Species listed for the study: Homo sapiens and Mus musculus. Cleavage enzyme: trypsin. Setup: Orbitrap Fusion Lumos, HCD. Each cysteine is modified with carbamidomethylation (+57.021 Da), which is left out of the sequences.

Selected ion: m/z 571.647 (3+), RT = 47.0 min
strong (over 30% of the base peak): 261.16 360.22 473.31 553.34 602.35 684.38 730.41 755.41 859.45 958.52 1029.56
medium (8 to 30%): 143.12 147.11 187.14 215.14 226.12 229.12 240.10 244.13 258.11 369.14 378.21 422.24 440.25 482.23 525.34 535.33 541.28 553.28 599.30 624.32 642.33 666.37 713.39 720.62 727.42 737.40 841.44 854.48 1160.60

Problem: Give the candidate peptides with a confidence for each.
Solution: LTGPALMAVEQELVNK
Confidence: near certain, 99%

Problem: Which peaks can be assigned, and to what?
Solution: 859.45: y7; 261.16: y2; 730.41: y6; 553.34: b6; 602.35: y5; 755.41: b8; 958.52: y8; 360.22: y3; 1029.56: y9; 684.38: b7; 473.31: y4; 737.40: b8-H2O; 713.39: y6-NH3; 841.44: y7-H2O; 535.33: b6-H2O; 440.25: b5; 187.14: a2; 226.12: int(GPA); 666.37: b7-H2O; 215.14: b2; 1160.60: y10; 240.10: int(EQ-H2O); 422.24: b5-H2O; 854.48: b9; 258.11: int(EQ); 147.11: y1; 525.34: a6; 229.12: int(VE); 244.13: y2-NH3; 727.42: a8

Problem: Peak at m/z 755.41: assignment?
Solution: m/z 755.41 is labelled b8, which refers to the first 8 residues (LTGPALMA), charge 1+.